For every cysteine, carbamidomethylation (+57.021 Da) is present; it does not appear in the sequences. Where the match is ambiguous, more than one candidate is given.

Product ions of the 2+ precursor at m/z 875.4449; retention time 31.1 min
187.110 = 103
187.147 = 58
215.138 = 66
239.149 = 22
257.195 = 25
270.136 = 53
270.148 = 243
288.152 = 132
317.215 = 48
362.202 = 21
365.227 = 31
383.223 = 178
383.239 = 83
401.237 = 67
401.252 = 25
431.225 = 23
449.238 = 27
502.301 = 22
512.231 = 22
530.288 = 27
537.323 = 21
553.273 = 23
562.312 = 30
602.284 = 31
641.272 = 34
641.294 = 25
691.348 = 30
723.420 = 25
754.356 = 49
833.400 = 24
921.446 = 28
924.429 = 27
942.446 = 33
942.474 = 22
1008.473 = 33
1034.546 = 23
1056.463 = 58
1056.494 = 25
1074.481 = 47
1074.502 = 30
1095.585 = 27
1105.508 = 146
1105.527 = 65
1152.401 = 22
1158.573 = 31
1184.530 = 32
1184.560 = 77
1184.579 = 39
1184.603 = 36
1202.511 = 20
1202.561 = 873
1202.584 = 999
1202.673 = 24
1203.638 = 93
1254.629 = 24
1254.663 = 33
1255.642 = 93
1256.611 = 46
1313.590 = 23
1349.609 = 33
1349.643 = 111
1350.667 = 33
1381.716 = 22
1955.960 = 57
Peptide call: SVTLFPPSTEELSTNK (0.99)
PTMs: none
Elemental formula: C77H124N18O28
Calculated monoisotopic mass: 1748.8832 Da
Matched intensity: 47%
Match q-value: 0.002
Observed mass: 1748.875 Da
Specificity: one end was not made by the enzyme
Peak assignments:
187.110 = 103 b2
187.147 = 58 n/a
215.138 = 66 int. TL
239.149 = 22 n/a
257.195 = 25 n/a
270.136 = 53 n/a
270.148 = 243 b3-18
288.152 = 132 b3
317.215 = 48 n/a
362.202 = 21 y3
365.227 = 31 n/a
383.223 = 178 b4-18
383.239 = 83 n/a
401.237 = 67 b4
401.252 = 25 n/a
431.225 = 23 y4-18
449.238 = 27 y4
502.301 = 22 n/a
512.231 = 22 int. PPSTE
530.288 = 27 b5-18
537.323 = 21 n/a
553.273 = 23 y10^2+
562.312 = 30 y5
602.284 = 31 n/a
641.272 = 34 int. PPSTEE
641.294 = 25 n/a
691.348 = 30 y6
723.420 = 25 n/a
754.356 = 49 n/a
833.400 = 24 n/a
921.446 = 28 y8
924.429 = 27 n/a
942.446 = 33 n/a
942.474 = 22 n/a
1008.473 = 33 y9
1034.546 = 23 n/a
1056.463 = 58 n/a
1056.494 = 25 n/a
1074.481 = 47 n/a
1074.502 = 30 n/a
1095.585 = 27 n/a
1105.508 = 146 n/a
1105.527 = 65 y10
1152.401 = 22 n/a
1158.573 = 31 n/a
1184.530 = 32 n/a
1184.560 = 77 n/a
1184.579 = 39 y11-18
1184.603 = 36 n/a
1202.511 = 20 n/a
1202.561 = 873 n/a
1202.584 = 999 y11
1202.673 = 24 n/a
1203.638 = 93 n/a
1254.629 = 24 n/a
1254.663 = 33 n/a
1255.642 = 93 n/a
1256.611 = 46 n/a
1313.590 = 23 n/a
1349.609 = 33 n/a
1349.643 = 111 y12
1350.667 = 33 n/a
1381.716 = 22 n/a
1955.960 = 57 n/a

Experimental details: The enzyme used for digestion was trypsin. Measurements were performed with TripleTOF 6600 as the instrument.